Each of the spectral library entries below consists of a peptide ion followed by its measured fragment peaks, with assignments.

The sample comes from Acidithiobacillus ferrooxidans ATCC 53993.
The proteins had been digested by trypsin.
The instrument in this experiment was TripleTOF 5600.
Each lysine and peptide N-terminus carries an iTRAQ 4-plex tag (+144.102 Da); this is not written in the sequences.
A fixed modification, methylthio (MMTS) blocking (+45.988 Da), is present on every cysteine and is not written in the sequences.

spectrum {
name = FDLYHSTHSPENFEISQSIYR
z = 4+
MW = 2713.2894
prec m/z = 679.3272
110.073(42) [imm H]
120.084(55)
136.077(19) [imm Y]
175.119(41) [y1]
199.111(20)
216.103(20)
246.140(30)
274.156(29)
286.125(19)
303.132(26)
321.157(35) [y2-NH3]
338.181(26) [y2]
341.157(30)
405.217(20)
407.206(62) [b2]
428.208(19)
444.254(19)
454.249(22)
461.217(49)
488.278(40)
492.279(23)
501.229(19)
520.291(81) [b3]
538.297(47) [y4]
543.279(21)
545.287(20)
546.277(25)
559.280(100)
561.298(26)
573.282(19) [b8^2]
592.278(24)
603.292(33) [y15^3]
625.316(21)
645.351(18)
650.314(19)
655.354(35) [a4]
666.332(44)
673.364(29)
683.339(55) [b4]
690.283(20)
696.346(20)
718.360(55)
736.371(19) [y6-NH3]
742.378(33)
753.383(92) [y6]
764.324(24)
790.361(19)
820.412(29) [b5]
866.469(80) [y7]
872.409(20)
889.430(22) [b6-H2O]
890.415(54)
902.385(19)
907.421(22)
990.502(19)
995.510(32) [y8]
1018.493(25)
1142.526(19)
1214.551(28)
1214.582(22) [b9-H2O]
1231.517(40)
1232.558(21) [b9]
1571.608(20)
1572.710(22) [b12]
}
Certainty: confident

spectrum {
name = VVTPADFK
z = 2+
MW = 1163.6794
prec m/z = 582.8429
110.074(2)
120.083(3) [imm F]
136.079(2)
145.114(31)
163.125(3)
199.139(2)
216.186(18) [a1]
228.185(4)
243.189(2)
244.182(34) [b1]
246.196(3)
284.125(11) [internal-PAD]
291.217(37) [y1]
301.193(2)
302.169(2)
315.258(3)
330.198(3)
343.248(16) [b2]
385.170(5) [internal-TPAD]
395.212(2)
400.275(6)
403.208(4) [y6-NH3^2]
416.295(3) [a3]
420.233(5)
426.286(15) [b3-H2O]
432.218(2)
438.285(100) [y2]
444.295(14) [b3]
448.256(3)
484.252(2)
504.282(3)
518.275(2)
532.284(3)
536.283(2) [y3-NH3]
545.292(2)
553.310(19) [y3]
565.273(2)
577.291(6)
589.274(2)
603.350(2)
606.344(2) [y4-H2O]
612.375(2) [b5]
624.341(12) [y4]
634.326(3)
675.390(2)
678.327(2)
703.376(4) [y5-H2O]
721.396(85) [y5]
727.409(10) [b6]
730.335(7)
735.381(2)
778.416(6)
804.428(4) [y6-H2O]
822.444(29) [y6]
843.407(2)
877.486(2)
903.514(3) [y7-H2O]
921.516(23) [y7]
1002.581(2)
1020.576(26)
1108.474(2)
1146.662(3)
1164.680(28) [prec]
1485.786(2)
}
Certainty: confident

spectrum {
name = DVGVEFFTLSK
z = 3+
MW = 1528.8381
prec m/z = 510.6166
102.055(5) [imm E]
103.056(6)
119.716(2)
120.082(86) [imm F]
145.111(9)
175.119(2)
187.145(10)
188.152(10)
215.138(4) [internal-TL]
221.132(2)
228.184(5)
231.112(5)
234.146(3)
246.189(4)
249.124(4)
258.155(3)
259.138(3)
260.136(44) [b1]
261.143(3)
267.151(4)
291.217(41) [y1]
301.198(4)
316.204(3)
331.212(13) [a2]
348.239(2)
359.206(15) [b2]
360.234(9) [y2-H2O]
372.254(2)
377.244(4)
378.247(100) [y2]
388.242(9)
398.223(3) [b3-H2O]
414.233(2)
415.240(5)
416.223(92) [b3]
423.222(2)
449.258(2)
456.281(2)
473.315(3) [y3-H2O]
486.301(2)
487.297(35) [a4]
490.316(2)
491.326(34) [y3]
497.255(3)
514.303(5)
515.289(68) [b4]
532.297(2)
548.352(2)
574.371(4) [y4-H2O]
592.376(30) [y4]
602.349(8)
616.333(11)
642.336(2)
643.324(3)
644.330(86) [b5]
721.430(4) [y5-H2O]
739.442(7) [y5]
745.402(4)
763.412(6)
781.388(4)
791.400(20) [b6]
938.463(4) [b7]
969.549(2)
1021.513(3) [b8-H2O]
}
Certainty: confident

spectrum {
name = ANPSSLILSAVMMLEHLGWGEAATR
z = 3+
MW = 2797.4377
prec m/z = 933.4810
110.073(11) [imm H]
145.111(7)
175.121(6) [y1]
188.152(6) [a1]
216.149(10) [b1]
223.156(7)
251.150(6) [internal-HL]
254.116(5)
258.130(6)
267.112(7)
272.138(9)
296.194(7)
330.188(28) [b2]
362.171(6)
367.205(8)
368.168(6)
380.193(11)
385.207(11) [internal-PSSL]
418.242(18) [y4]
427.258(7)
496.262(8) [b4-H2O]
498.283(6)
514.279(16) [b4]
565.282(11)
573.300(7)
583.291(32) [b5-H2O]
599.341(8)
601.302(34) [b5]
604.301(20) [y6]
614.287(5)
668.367(6)
686.388(11) [a6]
696.371(55) [b6-H2O]
713.404(11)
714.382(71) [b6]
790.383(17) [y7]
812.383(8)
827.464(73)
827.467(18) [b7]
830.385(6) [y8-NH3]
847.396(100) [y8]
940.545(10)
940.550(24) [b8]
960.471(66) [y9]
1009.568(17)
1009.575(17) [b9-H2O]
1027.574(11) [b9]
1037.513(5)
1053.509(6)
1062.535(6)
1080.599(45) [b10-H2O]
1097.533(70)
1097.546(7) [y10]
1197.663(13) [b11]
1208.570(12) [y11-H2O]
1226.572(48) [y11]
1328.703(7) [b12]
1339.661(37) [y12]
1452.667(5) [y13-H2O]
1470.693(33) [y13]
1583.725(6) [y14-H2O]
1601.743(44) [y14]
1700.801(23) [y15]
1771.844(14) [y16]
}
Certainty: confident

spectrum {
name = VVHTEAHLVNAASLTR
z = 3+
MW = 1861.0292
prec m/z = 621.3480
110.072(67) [imm H]
136.081(9)
145.110(14) [intact tag]
175.115(14)
209.127(9)
244.181(21) [b1]
259.146(11)
269.115(13)
285.155(10) [internal-VNA]
291.214(13)
333.085(10)
338.157(14)
343.245(22) [b2]
368.158(12)
378.177(12)
390.260(13)
391.214(16) [b6^2]
421.209(11)
424.200(13)
439.211(20)
452.294(19)
467.213(12)
477.250(12)
480.307(29) [b3]
498.234(10)
501.299(11)
512.320(10)
530.271(14)
538.269(10)
547.327(9) [y5]
548.298(12)
563.332(11) [b4-H2O]
573.343(11)
581.349(22) [b4]
597.345(10)
613.363(9)
618.358(37) [y6]
640.361(11)
658.364(10) [b11^2]
663.318(11)
664.364(11)
666.349(10)
681.329(10)
682.412(13)
692.373(11)
692.378(21) [b5-H2O]
710.391(18)
710.394(47) [b5]
715.359(12)
728.394(9) [b13-H2O^2]
732.390(80) [y7]
743.370(12)
763.426(15) [b6-H2O]
781.431(80) [b6]
787.443(9)
831.460(100) [y8]
889.419(10)
890.491(33) [a7]
918.479(32) [b7]
944.537(75) [y9]
1031.460(16)
1081.599(24) [y10]
1281.662(11)
1382.695(11)
}
Certainty: confident